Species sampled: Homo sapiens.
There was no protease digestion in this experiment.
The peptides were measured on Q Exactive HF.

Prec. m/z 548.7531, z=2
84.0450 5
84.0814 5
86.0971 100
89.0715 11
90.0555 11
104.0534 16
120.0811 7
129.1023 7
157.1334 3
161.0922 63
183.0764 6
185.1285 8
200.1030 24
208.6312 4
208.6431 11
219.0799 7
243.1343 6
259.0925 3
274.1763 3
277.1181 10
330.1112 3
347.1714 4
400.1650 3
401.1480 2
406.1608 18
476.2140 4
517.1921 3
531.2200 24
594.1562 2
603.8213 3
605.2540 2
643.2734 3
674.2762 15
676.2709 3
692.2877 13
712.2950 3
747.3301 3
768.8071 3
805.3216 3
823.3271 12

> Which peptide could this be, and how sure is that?
AQFEESMIAA [99%]

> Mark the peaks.
m/z 90.0555: y1
m/z 161.0922: y2
m/z 274.1763: y3
m/z 200.1030: b2
m/z 347.1714: b3
m/z 476.2140: b4
m/z 605.2540: b5
m/z 692.2877: b6
m/z 823.3271: b7
m/z 183.0764: b2-NH3
m/z 674.2762: b6-H2O
m/z 805.3216: b7-H2O
m/z 157.1334: internal IA-CO
m/z 185.1285: internal IA
m/z 219.0799: internal SM
m/z 259.0925: internal EE
m/z 277.1181: internal FE
m/z 406.1608: internal FEE
m/z 84.0450: imm. E-H2O
m/z 86.0971: imm. L/I
m/z 104.0534: imm. M
m/z 120.0811: imm. F

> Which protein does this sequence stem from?
Pre-mRNA-splicing factor SYF1 (XAB2, Q9HCS7), residues 300 to 309.

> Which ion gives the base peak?
The ion imm. L/I accounts for m/z 86.0971: the immonium ion of leucine or isoleucine.

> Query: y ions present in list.
y1, y2 and y3.

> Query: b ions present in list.
b2, b3, b4, b5, b6 and b7.